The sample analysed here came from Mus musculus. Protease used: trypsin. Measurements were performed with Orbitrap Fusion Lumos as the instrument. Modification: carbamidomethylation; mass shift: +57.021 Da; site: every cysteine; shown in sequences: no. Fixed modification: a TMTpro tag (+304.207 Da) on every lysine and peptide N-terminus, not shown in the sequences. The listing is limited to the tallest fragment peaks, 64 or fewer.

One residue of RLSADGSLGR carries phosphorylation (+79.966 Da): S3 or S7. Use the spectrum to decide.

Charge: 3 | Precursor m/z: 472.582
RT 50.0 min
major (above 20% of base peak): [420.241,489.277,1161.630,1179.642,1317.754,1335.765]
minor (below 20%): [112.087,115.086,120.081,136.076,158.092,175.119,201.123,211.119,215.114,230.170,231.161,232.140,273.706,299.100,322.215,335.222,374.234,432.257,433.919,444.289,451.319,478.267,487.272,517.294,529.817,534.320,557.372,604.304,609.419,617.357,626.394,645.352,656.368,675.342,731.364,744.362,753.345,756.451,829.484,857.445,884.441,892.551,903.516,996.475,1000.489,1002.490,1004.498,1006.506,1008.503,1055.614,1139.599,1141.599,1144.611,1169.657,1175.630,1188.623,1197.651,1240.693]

What is seen for y5 at 489.277, y6 at 604.304 and y7 at 675.342 fits S3 and does not fit S7. site: S3 | peptide: RLS[+79.9663]ADGSLGR.

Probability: 0.99
Matched peaks: 112.09 R-NH3 immonium; 158.09 y1-NH3; 175.12 y1; 215.11 y2-NH3; 231.16 b1++; 232.14 y2; 322.22 b3-H3PO4++; 432.26 y4; 487.27 b7-H3PO4++; 489.28 y5; 557.37 b2-NH3; 604.30 y6; 675.34 y7; 744.36 y8-H3PO4; 829.48 b5-H3PO4; 857.45 y9-H3PO4